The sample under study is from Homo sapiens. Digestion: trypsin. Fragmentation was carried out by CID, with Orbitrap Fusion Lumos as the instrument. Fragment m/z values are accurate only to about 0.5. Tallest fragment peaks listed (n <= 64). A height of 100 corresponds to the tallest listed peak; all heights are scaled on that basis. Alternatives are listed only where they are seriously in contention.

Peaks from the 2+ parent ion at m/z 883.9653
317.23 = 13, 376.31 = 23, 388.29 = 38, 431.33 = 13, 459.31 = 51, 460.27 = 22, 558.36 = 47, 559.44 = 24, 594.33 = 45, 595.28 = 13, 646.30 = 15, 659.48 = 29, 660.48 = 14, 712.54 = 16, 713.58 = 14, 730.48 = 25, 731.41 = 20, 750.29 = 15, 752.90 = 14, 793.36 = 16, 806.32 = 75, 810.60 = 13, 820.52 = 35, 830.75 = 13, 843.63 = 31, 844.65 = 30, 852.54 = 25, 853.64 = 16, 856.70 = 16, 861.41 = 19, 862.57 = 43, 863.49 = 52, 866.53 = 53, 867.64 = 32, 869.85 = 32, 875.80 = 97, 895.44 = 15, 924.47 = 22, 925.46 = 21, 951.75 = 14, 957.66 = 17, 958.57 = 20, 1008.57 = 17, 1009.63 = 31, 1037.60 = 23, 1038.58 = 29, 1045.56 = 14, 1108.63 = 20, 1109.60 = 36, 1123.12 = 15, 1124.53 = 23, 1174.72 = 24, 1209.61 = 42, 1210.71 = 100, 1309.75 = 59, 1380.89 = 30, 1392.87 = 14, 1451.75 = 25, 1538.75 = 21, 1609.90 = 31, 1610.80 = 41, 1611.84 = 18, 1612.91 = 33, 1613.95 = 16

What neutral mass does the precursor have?
Mass (neutral) 1765.916 Da, computed as (m/z − 1.00728) × 2.

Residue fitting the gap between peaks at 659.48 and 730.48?
The residue mass of alanine (A) is 71.04, which matches the gap of 71.00.

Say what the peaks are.
b1 = 317.23; y3-NH3 = 376.31; b2 = 388.29; a3 = 431.33; b3 = 459.31; b3 13C = 460.27; b4 = 558.36; y5 = 594.33; y5 13C = 595.28; b5 = 659.48; b5 13C = 660.48; b6-H2O = 712.54; b6 = 730.48; y7-NH3 = 793.36; b7 = 843.63; precursor-NH3(2+) = 875.80; y8 = 924.47; b8 = 957.66; y9 = 1037.60; y10 = 1108.63; y11 = 1209.61

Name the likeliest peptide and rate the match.
1. [TMT6plex]-SAAVTALNSESNFAR [0.99]

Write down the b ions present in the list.
b1, b2, b3, b4, b5, b6, b7 and b8.

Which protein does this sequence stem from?
Citrate synthase, mitochondrial (CS, O75390), residues 169 to 183.

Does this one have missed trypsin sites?
None were missed.

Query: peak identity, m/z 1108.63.
The annotation at m/z 1108.63 is y10, which stands for the last 10 residues (ALNSESNFAR), charge 1+.